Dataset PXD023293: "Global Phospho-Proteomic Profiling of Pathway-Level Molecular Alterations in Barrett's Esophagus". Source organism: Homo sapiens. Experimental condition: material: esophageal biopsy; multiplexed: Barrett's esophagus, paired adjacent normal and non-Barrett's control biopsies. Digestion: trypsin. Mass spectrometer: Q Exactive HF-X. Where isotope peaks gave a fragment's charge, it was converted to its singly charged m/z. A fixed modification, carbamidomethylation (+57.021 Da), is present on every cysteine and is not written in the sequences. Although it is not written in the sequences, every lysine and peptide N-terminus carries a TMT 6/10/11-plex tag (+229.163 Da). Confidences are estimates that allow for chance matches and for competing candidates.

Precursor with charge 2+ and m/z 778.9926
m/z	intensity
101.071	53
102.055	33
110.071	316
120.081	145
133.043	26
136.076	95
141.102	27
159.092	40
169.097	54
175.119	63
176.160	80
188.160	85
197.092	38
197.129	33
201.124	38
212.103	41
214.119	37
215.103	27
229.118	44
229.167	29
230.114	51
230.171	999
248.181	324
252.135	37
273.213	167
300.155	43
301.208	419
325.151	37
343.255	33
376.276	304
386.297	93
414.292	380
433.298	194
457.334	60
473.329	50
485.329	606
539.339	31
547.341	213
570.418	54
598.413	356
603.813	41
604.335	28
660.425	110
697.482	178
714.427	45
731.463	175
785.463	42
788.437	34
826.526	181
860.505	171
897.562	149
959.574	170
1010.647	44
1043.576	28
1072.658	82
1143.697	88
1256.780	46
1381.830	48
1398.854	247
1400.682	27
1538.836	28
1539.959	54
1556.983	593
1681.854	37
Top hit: AIAEVLNQLK (98%)
Molecular formula: C65[13C]8H127N15[15N]2O19; Monoisotopic mass: 1555.9703 Da; Precursor mass error: +0.2 ppm; Taxon: Homo sapiens; Cleavage: one end was not made by the enzyme; Order not fixed by the main ion series: E4-L6, N7-L9
Peak assignments: Imm-Q 101.071, Imm-E 102.055, tag ion 230.171, a1 273.213, internal AEV 300.155, b1 301.208, y1 376.276, a2 386.297, b2 414.292, a3 457.334, b3 485.329, y4 731.463, b6 826.526, y7 1072.658, y8 1143.697, y9 1256.780, prec 1556.983